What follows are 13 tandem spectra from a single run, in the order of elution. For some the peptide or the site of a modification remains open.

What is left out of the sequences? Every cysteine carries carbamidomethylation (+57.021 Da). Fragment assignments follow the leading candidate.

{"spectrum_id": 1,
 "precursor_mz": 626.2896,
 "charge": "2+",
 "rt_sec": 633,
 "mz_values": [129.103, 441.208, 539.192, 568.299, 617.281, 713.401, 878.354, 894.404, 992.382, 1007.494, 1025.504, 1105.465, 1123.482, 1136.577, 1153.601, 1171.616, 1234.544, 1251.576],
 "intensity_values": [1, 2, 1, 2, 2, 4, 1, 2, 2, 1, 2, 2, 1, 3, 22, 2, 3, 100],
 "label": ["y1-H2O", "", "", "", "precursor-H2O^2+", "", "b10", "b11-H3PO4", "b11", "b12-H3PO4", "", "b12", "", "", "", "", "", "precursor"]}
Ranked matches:
  GDKT[+79.9663]PGGGGANLK, 70%
  GDKT[+79.9663]GPGGGANLK, 20%
The order of two neighbouring residues is in doubt.

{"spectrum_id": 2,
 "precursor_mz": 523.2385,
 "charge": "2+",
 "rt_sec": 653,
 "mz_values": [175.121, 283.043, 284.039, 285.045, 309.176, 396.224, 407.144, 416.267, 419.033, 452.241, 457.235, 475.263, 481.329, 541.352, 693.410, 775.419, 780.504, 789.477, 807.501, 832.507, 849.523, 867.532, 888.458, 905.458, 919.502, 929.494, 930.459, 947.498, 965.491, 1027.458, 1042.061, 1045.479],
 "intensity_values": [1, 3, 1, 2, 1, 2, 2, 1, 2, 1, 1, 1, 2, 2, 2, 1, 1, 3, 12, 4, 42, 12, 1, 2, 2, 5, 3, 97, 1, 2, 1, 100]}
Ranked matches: none found

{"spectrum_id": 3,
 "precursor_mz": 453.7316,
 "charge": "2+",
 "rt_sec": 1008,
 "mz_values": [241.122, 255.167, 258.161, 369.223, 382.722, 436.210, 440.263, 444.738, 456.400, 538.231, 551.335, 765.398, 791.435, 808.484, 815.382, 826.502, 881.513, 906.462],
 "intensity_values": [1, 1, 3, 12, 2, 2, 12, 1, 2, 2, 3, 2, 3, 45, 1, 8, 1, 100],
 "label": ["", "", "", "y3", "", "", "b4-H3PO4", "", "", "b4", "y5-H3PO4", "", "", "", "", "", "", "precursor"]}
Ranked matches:
  TRLS[+79.9663]PPR, 65%

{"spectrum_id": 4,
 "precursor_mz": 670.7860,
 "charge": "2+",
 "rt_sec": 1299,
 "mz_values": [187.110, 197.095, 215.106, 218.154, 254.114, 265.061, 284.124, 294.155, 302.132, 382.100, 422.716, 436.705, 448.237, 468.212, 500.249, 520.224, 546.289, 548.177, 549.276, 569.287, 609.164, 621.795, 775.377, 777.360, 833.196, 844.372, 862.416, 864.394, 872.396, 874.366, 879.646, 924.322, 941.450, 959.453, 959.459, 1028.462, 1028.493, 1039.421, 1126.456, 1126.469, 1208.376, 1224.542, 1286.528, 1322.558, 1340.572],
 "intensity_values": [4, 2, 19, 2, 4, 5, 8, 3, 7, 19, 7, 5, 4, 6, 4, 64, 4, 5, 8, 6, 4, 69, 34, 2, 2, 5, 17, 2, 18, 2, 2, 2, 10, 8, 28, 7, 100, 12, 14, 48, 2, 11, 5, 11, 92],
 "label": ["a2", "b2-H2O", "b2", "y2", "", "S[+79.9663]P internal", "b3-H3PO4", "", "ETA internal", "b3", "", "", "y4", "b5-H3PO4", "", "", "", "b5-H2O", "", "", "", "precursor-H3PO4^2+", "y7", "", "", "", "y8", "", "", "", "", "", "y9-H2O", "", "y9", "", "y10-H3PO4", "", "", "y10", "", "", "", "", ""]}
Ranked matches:
  DVS[+79.9663]PSPETETAK, 95%
PTMs: phosphorylation on S3
Share of listed intensity explained: 56%
Protein: Microtubule-associated protein 4 (Map4, Q5M7W5)
Location: 518-529

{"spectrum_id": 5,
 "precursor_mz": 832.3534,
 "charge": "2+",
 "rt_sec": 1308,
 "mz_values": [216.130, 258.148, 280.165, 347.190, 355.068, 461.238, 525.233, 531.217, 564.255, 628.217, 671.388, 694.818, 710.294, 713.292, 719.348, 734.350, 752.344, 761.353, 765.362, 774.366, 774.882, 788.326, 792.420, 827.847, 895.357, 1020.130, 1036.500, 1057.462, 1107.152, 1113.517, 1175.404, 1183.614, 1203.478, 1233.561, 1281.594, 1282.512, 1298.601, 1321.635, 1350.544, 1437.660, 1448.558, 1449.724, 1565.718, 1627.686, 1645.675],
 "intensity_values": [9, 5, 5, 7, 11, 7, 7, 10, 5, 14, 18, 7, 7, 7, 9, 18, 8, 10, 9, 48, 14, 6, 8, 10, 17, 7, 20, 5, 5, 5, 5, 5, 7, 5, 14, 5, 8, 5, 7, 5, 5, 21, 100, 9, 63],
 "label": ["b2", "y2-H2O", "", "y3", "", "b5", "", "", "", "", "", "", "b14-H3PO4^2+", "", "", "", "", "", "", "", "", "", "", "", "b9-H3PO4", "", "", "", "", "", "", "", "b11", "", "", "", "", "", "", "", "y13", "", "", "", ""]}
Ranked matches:
  KSSTGS[+79.9663]PTS[+79.9663]PINAEK, 40%
  KSS[+79.9663]TGSPTS[+79.9663]PINAEK, 15%
  KSSTGSPT[+79.9663]S[+79.9663]PINAEK, 10%
  KSS[+79.9663]TGS[+79.9663]PTSPINAEK, 5%
The site of the modification is ambiguous.

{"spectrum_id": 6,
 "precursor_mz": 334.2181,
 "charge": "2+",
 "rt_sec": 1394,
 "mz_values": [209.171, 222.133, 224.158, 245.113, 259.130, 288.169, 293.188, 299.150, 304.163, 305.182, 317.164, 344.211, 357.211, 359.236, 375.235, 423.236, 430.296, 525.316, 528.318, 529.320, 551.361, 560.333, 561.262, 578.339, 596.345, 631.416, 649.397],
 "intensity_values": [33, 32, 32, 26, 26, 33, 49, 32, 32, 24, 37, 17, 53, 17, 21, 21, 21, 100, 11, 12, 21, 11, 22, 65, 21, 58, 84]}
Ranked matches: no reliable match

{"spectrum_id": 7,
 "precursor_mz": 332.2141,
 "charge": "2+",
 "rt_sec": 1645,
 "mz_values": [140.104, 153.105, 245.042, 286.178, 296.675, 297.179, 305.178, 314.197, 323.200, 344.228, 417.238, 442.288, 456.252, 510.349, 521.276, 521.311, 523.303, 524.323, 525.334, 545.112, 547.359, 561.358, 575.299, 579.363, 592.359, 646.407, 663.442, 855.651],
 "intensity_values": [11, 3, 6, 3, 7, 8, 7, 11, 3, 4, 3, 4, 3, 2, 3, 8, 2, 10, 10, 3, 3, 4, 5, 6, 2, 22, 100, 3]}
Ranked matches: none found

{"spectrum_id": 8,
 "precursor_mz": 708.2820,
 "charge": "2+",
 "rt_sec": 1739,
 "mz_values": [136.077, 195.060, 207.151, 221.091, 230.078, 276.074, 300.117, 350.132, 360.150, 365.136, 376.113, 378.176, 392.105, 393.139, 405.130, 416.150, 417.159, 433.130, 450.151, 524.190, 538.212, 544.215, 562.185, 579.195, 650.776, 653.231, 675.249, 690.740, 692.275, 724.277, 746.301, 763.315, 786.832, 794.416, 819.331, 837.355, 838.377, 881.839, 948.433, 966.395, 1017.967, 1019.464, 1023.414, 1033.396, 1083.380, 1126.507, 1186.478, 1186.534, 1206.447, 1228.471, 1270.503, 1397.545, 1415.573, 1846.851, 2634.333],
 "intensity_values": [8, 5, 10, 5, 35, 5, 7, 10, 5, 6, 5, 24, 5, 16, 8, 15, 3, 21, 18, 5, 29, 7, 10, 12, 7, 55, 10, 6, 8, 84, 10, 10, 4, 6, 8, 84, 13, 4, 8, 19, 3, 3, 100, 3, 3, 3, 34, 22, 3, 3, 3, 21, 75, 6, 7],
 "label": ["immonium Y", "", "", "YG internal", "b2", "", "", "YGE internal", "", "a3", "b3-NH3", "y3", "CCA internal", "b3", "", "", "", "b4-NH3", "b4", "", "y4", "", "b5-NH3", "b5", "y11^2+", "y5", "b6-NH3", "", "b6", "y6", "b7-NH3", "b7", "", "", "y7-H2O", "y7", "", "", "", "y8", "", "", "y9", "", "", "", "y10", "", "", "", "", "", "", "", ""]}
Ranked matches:
  DNYGELADCCAK, 99%
PTMs: only the fixed ones
Share of listed intensity explained: 70%
Protein: Albumin (Alb, P02770)
Location: 106-117

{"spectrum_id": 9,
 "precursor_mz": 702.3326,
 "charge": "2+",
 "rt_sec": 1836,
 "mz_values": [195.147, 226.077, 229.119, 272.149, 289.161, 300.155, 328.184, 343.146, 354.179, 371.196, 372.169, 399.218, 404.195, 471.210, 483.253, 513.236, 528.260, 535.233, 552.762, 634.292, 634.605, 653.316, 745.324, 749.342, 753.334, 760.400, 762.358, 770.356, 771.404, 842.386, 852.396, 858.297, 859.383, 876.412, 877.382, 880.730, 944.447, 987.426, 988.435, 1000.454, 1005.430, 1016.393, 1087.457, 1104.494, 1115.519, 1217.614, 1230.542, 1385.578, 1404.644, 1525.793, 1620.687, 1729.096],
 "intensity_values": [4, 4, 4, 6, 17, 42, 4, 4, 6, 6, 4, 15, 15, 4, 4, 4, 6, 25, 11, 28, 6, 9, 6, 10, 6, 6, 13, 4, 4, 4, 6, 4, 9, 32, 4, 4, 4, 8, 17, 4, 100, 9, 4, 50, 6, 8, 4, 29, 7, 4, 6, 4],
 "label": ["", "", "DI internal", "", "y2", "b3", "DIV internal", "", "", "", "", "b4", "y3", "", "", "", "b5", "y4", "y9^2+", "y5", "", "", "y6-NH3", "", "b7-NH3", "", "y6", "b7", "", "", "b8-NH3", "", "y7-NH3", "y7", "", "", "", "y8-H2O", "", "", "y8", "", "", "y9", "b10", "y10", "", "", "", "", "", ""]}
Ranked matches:
  ADIVENQVMDNR, 99%
PTMs: none
Share of listed intensity explained: 69%

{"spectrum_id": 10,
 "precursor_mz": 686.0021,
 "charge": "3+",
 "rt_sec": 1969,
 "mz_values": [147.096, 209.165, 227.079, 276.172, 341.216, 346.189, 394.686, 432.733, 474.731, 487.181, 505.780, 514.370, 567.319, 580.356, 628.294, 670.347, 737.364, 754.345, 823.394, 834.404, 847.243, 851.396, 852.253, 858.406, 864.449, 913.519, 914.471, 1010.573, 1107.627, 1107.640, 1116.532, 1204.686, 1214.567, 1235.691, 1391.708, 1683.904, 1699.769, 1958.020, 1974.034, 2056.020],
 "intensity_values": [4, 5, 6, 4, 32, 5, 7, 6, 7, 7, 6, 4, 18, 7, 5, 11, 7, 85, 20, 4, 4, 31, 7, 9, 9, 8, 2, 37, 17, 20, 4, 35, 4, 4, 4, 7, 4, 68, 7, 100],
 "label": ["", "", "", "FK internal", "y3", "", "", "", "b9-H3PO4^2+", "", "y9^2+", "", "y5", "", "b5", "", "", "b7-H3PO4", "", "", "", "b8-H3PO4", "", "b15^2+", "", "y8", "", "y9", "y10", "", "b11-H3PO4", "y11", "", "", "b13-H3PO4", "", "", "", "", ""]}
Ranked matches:
  DQLRDGS[+79.9663]PPPAFKPEPPK, 90%
PTMs: phosphorylation on S7
Share of listed intensity explained: 48%

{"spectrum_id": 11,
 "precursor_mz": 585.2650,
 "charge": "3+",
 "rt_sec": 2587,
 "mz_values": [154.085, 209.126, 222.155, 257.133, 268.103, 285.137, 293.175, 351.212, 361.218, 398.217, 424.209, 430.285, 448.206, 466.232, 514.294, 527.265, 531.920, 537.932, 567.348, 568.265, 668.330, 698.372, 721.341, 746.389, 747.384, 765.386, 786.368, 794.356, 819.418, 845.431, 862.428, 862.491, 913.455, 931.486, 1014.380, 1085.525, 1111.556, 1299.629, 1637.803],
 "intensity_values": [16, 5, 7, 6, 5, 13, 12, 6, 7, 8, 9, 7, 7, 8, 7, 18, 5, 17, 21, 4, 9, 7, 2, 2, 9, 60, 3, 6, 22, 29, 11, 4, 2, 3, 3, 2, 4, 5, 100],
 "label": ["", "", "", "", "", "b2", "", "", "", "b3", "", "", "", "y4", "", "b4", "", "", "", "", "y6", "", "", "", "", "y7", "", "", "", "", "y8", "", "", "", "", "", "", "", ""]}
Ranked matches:
  FHLEPTS[+79.9663]PPTTDGFK, 90%
  FHLEPT[+79.9663]SPPTTDGFK, 10%
The site of the modification is ambiguous.
PTMs: phosphorylation on S7
Share of listed intensity explained: 27%
Protein: Glycogen [starch] synthase, liver (Gys2, P17625)
Location: 621-635

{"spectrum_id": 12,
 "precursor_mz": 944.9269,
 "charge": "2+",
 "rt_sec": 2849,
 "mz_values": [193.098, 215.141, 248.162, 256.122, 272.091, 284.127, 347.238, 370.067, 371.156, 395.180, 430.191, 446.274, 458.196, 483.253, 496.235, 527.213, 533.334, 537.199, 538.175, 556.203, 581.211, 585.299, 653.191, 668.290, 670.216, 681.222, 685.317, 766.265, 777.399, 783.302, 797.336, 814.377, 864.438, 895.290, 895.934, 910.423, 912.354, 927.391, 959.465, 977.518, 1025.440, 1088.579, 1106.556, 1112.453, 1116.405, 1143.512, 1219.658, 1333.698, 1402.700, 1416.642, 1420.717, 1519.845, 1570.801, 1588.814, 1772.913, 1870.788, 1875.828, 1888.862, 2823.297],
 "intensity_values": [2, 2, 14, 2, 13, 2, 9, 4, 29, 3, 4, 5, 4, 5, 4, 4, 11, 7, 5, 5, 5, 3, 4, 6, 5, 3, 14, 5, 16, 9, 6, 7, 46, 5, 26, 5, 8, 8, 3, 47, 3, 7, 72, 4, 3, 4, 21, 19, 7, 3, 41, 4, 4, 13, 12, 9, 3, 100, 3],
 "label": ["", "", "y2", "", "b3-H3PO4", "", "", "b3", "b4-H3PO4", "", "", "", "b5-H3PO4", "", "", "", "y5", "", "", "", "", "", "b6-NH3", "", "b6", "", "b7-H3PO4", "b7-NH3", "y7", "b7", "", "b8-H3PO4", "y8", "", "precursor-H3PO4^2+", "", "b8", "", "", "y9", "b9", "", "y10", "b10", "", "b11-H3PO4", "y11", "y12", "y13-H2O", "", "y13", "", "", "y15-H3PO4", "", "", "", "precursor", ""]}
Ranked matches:
  SDS[+79.9663]VSNLELSEDSVVTK, 70%
  S[+79.9663]DSVSNLELSEDSVVTK, 30%
The site of the modification is ambiguous.

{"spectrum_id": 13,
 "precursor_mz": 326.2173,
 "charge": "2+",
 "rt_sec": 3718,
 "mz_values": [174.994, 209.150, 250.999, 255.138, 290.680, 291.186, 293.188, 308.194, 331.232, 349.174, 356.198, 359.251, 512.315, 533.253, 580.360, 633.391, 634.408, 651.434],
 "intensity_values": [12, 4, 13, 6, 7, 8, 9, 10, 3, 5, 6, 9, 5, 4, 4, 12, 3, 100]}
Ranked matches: no reliable match

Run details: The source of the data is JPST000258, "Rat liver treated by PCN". The specimen is from Rattus rattus. Liver subcellular fractionation (homogenate supernatant, membrane, cytosol); phosphopeptide enrichment; SWATH and data-dependent acquisition on a TripleTOF 5600. Sample conditions: material: liver. Enzyme: trypsin. Instrument for these spectra: TripleTOF 5600.